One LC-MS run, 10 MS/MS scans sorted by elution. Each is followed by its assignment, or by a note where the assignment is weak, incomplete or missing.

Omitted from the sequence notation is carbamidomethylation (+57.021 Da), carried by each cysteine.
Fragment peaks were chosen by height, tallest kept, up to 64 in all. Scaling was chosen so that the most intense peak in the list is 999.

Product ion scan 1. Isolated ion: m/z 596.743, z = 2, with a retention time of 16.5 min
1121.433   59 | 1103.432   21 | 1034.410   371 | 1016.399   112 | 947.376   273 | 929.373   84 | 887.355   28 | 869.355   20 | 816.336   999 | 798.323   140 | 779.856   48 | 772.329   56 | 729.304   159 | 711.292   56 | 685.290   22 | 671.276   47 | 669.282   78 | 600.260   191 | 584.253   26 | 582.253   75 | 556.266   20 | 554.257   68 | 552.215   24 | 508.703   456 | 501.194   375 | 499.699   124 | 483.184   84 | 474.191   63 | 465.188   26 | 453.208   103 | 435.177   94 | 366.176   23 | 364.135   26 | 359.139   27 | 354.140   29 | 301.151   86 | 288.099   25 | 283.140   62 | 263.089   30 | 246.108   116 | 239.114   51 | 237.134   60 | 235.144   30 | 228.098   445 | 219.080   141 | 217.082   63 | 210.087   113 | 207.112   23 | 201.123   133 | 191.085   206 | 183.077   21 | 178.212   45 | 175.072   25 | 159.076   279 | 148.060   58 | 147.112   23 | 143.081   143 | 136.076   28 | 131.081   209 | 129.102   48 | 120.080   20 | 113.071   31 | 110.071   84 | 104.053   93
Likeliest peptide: ASSMSEVHTDE
How sure: very high
Monoisotopic mass: 1191.4714 Da
Observed mass: 1191.471 Da
Stretches of unproven order: none
Explained peaks: y7 at 816.336, y9-H2O++ at 508.703, b3-H2O at 228.098, y4 at 501.194, y9 at 1034.410, b2 at 159.076, y8 at 947.376, a2 at 131.081, internal SM-CO at 191.085, y5 at 600.260, y6 at 729.304, internal SM at 219.080, y7-H2O at 798.323, b3 at 246.108, y9-H2O at 1016.399, internal SEVH at 453.208, immonium M at 104.053, y4-H2O at 483.184, y8-H2O at 929.373, immonium H at 110.071, y5-H2O at 582.253, y8++ at 474.191, internal SE at 217.082, internal VH at 237.134, y10 at 1121.433, y1 at 148.060, y6-H2O at 711.292, internal HT at 239.114, y2 at 263.089, internal HTD at 354.140, b4-H2O at 359.139, y3 at 364.135, y8-H2O++ at 465.188, internal SS at 175.072, y10-H2O++ at 552.215, internal EVH at 366.176, y10-H2O at 1103.432

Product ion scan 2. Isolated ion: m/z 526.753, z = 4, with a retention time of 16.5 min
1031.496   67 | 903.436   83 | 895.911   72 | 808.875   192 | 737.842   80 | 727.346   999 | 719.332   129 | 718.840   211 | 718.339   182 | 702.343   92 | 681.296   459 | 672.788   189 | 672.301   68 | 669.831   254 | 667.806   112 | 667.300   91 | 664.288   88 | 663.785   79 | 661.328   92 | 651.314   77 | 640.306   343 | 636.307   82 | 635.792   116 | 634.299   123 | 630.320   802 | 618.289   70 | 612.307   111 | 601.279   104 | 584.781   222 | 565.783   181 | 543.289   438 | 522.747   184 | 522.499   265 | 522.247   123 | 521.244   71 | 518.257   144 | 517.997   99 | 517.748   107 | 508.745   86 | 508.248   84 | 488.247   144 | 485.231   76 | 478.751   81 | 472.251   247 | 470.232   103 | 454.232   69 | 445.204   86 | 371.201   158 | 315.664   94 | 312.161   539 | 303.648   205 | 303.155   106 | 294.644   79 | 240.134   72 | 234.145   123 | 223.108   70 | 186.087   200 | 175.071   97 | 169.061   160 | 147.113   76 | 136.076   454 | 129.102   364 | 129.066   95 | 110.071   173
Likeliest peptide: GQKSSYN(deam)GLHQCLSATHSK
How sure: very high
Monoisotopic mass: 2102.9804 Da
Observed mass: 2102.983 Da
Stretches of unproven order: G1-Q2, G8-L9
Explained peaks: y13++ at 727.346, y6 at 630.320, b12++ at 681.296, immonium Y at 136.076, y5 at 543.289, y1-H2O at 129.102, y17+++ at 640.306, precursor-NH3++++ at 522.499, y12++ at 669.831, y4 at 472.251, y10++ at 584.781, y13-NH3++ at 718.840, b2 at 186.087, y14++ at 808.875, b12-NH3++ at 672.788, precursor-NH3++++ isotope at 522.747, y13-H2O++ at 718.339, immonium H at 110.071, b2-NH3 at 169.061, y3 at 371.201, b5 at 488.247, y13-NH3++ isotope at 719.332, y2 at 234.145, precursor-H2O++++ at 522.247, y6-H2O at 612.307, b11++ at 601.279, b5-H2O at 470.232, internal SS at 175.071, y6++ at 315.664, y8 at 903.436, b13++ at 737.842, b6 at 651.314, y1 at 147.113, y13+++ at 485.231, y16++ at 895.911, b14+++ at 521.244, y9 at 1031.496

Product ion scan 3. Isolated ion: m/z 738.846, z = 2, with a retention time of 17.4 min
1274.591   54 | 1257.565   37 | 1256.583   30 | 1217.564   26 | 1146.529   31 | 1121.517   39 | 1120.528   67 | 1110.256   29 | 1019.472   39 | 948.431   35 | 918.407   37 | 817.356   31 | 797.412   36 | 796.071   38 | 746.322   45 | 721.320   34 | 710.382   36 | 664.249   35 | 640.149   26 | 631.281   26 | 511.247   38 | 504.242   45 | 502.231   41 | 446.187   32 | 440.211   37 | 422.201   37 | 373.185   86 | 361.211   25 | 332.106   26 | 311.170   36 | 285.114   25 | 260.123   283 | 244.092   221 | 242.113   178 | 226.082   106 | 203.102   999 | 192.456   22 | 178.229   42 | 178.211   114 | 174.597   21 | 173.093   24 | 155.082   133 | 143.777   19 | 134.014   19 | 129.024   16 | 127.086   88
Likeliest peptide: ENITAKASSEDAGPS
How sure: very high
Monoisotopic mass: 1475.6740 Da
Observed mass: 1475.677 Da
Stretches of unproven order: E1-N2, K6-E10, P14-S15
Explained peaks: y2 at 203.102, y3 at 260.123, b2 at 244.092, y3-H2O at 242.113, internal GP at 155.082, b2-H2O at 226.082, internal GP-CO at 127.086, y12 at 1120.528, b13 at 1274.591, y11 at 1019.472, y12 isotope at 1121.517, b5-H2O at 511.247, b4-H2O at 440.211, b13-NH3 at 1257.565, b7-H2O at 710.382, b8-H2O at 797.412, y10 at 948.431, y5 at 446.187, b11 at 1146.529, b13-H2O at 1256.583, b12 at 1217.564, internal SED at 332.106, internal TA at 173.093

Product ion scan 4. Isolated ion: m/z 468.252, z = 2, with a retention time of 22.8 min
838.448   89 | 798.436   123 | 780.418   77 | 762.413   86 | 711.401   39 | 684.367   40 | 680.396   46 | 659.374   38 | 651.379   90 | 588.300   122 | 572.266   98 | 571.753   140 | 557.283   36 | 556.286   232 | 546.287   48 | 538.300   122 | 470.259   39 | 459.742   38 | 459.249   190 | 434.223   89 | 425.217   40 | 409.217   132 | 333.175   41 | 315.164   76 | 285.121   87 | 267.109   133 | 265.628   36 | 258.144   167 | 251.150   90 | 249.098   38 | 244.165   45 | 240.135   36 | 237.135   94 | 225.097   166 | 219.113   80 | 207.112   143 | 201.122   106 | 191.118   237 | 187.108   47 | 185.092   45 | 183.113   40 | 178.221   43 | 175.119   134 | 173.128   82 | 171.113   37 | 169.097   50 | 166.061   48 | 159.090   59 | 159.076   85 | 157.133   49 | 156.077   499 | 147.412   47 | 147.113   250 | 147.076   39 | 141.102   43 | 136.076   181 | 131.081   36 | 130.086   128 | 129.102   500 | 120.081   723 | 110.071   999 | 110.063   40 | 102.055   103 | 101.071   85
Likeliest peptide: HSSLLIEH
How sure: very high
Monoisotopic mass: 934.4872 Da
Observed mass: 934.489 Da
Stretches of unproven order: S3-L4
Explained peaks: immonium H at 110.071, y1 at 156.077, precursor-H2O++ at 459.249, b2 at 225.097, y2-H2O at 267.109, y7 at 798.436, b5 at 538.300, immonium E at 102.055, b6 at 651.379, y2 at 285.121, b7-H2O at 762.413, b7 at 780.418, b4 at 425.217, y6 at 711.401, precursor-NH3++ at 459.742

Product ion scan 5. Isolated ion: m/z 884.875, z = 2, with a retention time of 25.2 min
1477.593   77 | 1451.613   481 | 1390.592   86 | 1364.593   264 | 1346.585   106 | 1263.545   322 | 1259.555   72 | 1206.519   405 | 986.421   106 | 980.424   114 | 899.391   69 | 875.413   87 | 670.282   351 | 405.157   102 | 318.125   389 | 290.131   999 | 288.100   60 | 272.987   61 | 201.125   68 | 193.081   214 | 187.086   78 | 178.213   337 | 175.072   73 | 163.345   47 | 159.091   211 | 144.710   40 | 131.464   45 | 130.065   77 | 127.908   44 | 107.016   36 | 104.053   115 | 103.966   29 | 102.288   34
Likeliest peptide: MWSTGPEARDGDSSVSS
How sure: very high
Monoisotopic mass: 1767.7370 Da
Observed mass: 1767.735 Da
Stretches of unproven order: M1-W2, P6-E7, A8-S14
Explained peaks: a2 at 290.131, y15 at 1451.613, y12 at 1206.519, b2 at 318.125, y13 at 1263.545, y14 at 1364.593, y2 at 193.081, immonium W at 159.091, immonium M at 104.053, y10 at 980.424, y14-H2O at 1346.585, b3 at 405.157, b14 at 1477.593, y2-H2O at 175.072

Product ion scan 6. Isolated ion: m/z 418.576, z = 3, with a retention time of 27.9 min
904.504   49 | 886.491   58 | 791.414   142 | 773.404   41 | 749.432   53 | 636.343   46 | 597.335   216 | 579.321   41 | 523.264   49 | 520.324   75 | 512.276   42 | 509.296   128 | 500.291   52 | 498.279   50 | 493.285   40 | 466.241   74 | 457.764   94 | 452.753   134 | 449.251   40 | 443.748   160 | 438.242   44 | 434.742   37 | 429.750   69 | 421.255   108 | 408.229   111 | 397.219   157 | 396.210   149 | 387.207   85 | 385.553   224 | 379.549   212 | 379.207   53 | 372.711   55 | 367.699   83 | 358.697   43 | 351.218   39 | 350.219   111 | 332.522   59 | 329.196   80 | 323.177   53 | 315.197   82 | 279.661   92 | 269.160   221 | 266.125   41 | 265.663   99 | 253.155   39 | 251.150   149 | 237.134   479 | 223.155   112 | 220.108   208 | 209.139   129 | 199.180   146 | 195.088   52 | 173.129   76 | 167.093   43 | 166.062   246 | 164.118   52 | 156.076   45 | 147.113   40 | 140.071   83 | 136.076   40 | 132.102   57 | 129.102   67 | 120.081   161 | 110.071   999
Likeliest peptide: VHLIGHSLGAHL
How sure: very high
Monoisotopic mass: 1252.7040 Da
Observed mass: 1252.706 Da
Stretches of unproven order: none
Explained peaks: immonium H at 110.071, b2 at 237.134, y11+++ at 385.553, y2 at 269.160, y6 at 597.335, y9-H2O++ at 443.748, y4 at 397.219, y2-H2O at 251.150, y8++ at 396.210, y8 at 791.414, y9++ at 452.753, a2 at 209.139, y10++ at 509.296, b3 at 350.219, internal HLIG at 421.255, b9++ at 457.764, y8-H2O++ at 387.207, y7++ at 367.699, b6++ at 329.196, b5 at 520.324, y9-H2O at 886.491, y1 at 132.102, b7++ at 372.711, y4-H2O at 379.207, internal GH at 195.088, y10-H2O++ at 500.291, y9 at 904.504, y7-H2O++ at 358.697, internal GH-CO at 167.093, y6-H2O at 579.321, internal GAH at 266.125, y8-H2O at 773.404, b10++ at 493.285, b3 isotope at 351.218

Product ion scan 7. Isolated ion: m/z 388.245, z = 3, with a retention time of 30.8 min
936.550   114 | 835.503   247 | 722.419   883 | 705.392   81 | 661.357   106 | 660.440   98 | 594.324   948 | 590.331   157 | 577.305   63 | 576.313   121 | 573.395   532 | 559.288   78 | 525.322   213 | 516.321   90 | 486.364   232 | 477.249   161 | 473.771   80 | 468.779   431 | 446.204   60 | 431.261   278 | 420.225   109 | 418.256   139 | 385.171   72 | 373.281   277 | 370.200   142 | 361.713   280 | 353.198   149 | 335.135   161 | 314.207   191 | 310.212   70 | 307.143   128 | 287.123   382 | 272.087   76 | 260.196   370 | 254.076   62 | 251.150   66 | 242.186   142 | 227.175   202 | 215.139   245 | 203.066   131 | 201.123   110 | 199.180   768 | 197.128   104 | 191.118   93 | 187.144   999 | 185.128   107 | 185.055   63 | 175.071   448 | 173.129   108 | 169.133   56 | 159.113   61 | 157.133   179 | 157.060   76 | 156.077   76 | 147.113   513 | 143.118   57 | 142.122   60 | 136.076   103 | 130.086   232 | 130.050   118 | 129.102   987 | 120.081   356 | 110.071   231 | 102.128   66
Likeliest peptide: IITLKYGNLK
How sure: very high
Monoisotopic mass: 1161.7121 Da
Observed mass: 1161.713 Da
Stretches of unproven order: G7-N8
Explained peaks: internal IT-CO at 187.144, y1-H2O at 129.102, y5 at 594.324, y6 at 722.419, a2 at 199.180, y1 at 147.113, y8++ at 468.779, y2 at 260.196, y6++ at 361.713, y4 at 431.261, y7 at 835.503, internal IT at 215.139, y1-NH3 at 130.086, y9++ at 525.322, b2 at 227.175, internal YGN at 335.135, y6-NH3++ at 353.198, y2-H2O at 242.186, y7++ at 418.256, y8 at 936.550, internal IT-H2O at 197.128, immonium Y at 136.076, y9-H2O++ at 516.321, y6-NH3 at 705.392, b3-H2O at 310.212

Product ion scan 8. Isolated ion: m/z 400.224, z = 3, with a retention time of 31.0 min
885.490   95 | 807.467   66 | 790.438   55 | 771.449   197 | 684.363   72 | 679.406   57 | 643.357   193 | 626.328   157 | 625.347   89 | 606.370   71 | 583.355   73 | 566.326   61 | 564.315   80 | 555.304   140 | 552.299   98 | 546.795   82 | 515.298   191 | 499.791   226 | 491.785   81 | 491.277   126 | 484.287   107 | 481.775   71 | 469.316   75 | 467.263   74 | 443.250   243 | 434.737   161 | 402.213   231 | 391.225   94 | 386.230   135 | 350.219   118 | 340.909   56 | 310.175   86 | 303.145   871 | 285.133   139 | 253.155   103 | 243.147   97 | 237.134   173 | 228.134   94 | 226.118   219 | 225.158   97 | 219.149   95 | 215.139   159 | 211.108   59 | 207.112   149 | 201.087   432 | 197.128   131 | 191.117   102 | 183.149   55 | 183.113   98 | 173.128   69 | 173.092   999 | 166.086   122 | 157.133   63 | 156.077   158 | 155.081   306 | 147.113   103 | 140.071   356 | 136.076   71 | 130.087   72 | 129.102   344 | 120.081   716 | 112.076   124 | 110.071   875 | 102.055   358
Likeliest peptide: AELNKQIVHF
How sure: very high
Monoisotopic mass: 1197.6506 Da
Observed mass: 1197.650 Da
Stretches of unproven order: none
Explained peaks: a2 at 173.092, immonium H at 110.071, y2 at 303.145, immonium F at 120.081, b2 at 201.087, immonium E at 102.055, y7++ at 443.250, y3 at 402.213, y8++ at 499.791, y6 at 771.449, y5 at 643.357, y4 at 515.298, internal VH at 237.134, y7-NH3++ at 434.737, y5-NH3 at 626.328, y9-H2O++ at 555.304, y2-H2O at 285.133, y6++ at 386.230, y8-NH3++ at 491.277, y1 at 166.086, internal IVH at 350.219, internal LNKQ at 484.287, internal NK at 243.147, y7 at 885.490, internal LN at 228.134, y8-NH3++ isotope at 491.785, y9++ at 564.315, internal KQIV at 469.316, b6 at 684.363

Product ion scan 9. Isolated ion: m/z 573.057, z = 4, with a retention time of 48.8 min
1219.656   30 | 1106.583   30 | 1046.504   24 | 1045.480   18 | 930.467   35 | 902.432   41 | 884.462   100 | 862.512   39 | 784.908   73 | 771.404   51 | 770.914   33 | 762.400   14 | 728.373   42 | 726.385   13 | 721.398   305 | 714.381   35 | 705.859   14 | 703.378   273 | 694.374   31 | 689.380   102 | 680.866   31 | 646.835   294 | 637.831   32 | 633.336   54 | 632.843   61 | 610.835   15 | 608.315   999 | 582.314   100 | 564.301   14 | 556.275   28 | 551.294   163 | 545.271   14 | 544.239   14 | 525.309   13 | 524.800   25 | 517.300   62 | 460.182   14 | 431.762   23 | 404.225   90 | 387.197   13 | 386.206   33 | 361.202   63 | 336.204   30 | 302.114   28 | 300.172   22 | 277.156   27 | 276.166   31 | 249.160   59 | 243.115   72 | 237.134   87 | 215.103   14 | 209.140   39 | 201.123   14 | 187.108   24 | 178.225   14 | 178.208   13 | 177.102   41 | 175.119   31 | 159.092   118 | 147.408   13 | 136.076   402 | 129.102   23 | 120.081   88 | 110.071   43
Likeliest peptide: HVVKN(deam)GLLWDELYIGFQTR
How sure: low
Observed mass: 2288.199 Da
Explained peaks: y5 at 608.315, immonium Y at 136.076, y6 at 721.398, b11++ at 646.835, b12++ at 703.378, y4 at 551.294, immonium W at 159.092, y7 at 884.462, b10++ at 582.314, y3 at 404.225, immonium F at 120.081, b2 at 237.134, b13++ at 784.908, y6++ at 361.202, internal LY-CO at 249.160, immonium H at 110.071, a2 at 209.140, b8 at 862.512, b11-H2O++ at 637.831, y2 at 276.166, b12-H2O++ at 694.374, y1 at 175.119, b3 at 336.204, internal WD at 302.114, internal LY at 277.156, b9++ at 524.800, b8++ at 431.762, internal LW at 300.172, internal LWDE at 544.239, y3-NH3 at 387.197, b9++ isotope at 525.309

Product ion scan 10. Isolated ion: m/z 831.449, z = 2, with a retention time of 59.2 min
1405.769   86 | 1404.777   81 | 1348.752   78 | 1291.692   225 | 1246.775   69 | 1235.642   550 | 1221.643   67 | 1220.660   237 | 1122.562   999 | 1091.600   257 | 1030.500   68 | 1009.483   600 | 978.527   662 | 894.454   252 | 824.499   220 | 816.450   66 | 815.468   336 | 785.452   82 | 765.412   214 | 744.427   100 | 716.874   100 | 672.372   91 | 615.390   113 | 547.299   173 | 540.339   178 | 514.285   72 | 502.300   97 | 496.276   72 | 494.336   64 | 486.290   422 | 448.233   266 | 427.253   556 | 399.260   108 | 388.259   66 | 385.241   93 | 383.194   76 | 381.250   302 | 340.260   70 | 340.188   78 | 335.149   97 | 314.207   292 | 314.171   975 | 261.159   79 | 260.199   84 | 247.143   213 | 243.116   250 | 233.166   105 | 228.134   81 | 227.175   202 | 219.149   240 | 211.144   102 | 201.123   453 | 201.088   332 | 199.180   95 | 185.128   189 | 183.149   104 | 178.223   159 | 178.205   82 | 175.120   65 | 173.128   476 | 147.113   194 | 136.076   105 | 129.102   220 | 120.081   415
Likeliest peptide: AELLILDEFAVLCR
How sure: very high
Monoisotopic mass: 1660.8858 Da
Observed mass: 1660.883 Da
Stretches of unproven order: A1-E2, F9-A10
Explained peaks: y9 at 1122.562, b3 at 314.171, y8 at 1009.483, b4 at 427.253, y10 at 1235.642, immonium F at 120.081, b2 at 201.088, y3 at 448.233, y7 at 894.454, y6 at 765.412, internal LL at 227.175, b5 at 540.339, y4 at 547.299, a4 at 399.260, y2 at 335.149, internal LL-CO at 199.180, y11 at 1348.752, internal LLI at 340.260, y1 at 175.120

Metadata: The sample: run type: standard; material: synthetic tryptic peptide pool. Fragmentation by HCD; spectra measured on Orbitrap Fusion ETD. Source: synthetic peptides.